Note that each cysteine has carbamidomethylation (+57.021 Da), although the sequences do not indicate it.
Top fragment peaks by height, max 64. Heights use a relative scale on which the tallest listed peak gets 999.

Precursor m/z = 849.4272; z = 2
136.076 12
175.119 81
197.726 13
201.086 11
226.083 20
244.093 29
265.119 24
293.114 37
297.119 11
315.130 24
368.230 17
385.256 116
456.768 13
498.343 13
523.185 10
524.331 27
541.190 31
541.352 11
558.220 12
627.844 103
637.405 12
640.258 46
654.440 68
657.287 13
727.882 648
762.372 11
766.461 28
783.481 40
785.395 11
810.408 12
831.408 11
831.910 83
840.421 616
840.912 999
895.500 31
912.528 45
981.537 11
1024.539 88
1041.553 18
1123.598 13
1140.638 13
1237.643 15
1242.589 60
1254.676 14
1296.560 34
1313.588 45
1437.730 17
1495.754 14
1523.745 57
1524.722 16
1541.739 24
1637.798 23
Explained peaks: 175.119 y1; 385.256 y3; 541.352 y4; 654.440 y5; 783.481 y6; 912.528 y7; 456.768 y7++; 1041.553 y8; 1140.638 y9; 1254.676 y10; 627.844 y10++; 727.882 y12++; 785.395 y13++; 244.093 b2; 315.130 b3; 558.220 b5; 657.287 b6; 1313.588 b11; 1523.745 b13; 762.372 b13++; 368.230 y3-NH3; 524.331 y4-NH3; 637.405 y5-NH3; 766.461 y6-NH3; 895.500 y7-NH3; 1024.539 y8-NH3; 1123.598 y9-NH3; 1237.643 y10-NH3; 1437.730 y12-NH3; 226.083 b2-H2O; 297.119 b3-H2O; 541.190 b5-NH3; 640.258 b6-NH3; 1296.560 b11-NH3; 840.421 prec-H2O++; 840.912 prec-NH3++; 201.086 int. AE
Proposed peptide: QDAENVEEELRPLR, confident, 99%
Error: +1.1 ppm
Bond coverage: 12 of 13
Protein: Clp R domain-containing protein (SMACR_08097, A0A8S8ZQW4)
Residues: 465-478
Residues whose order the peaks leave open: P12-L13

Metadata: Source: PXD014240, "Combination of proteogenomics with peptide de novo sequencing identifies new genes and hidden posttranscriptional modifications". The biological material was derived from Sordaria macrospora. The enzyme used for digestion was trypsin.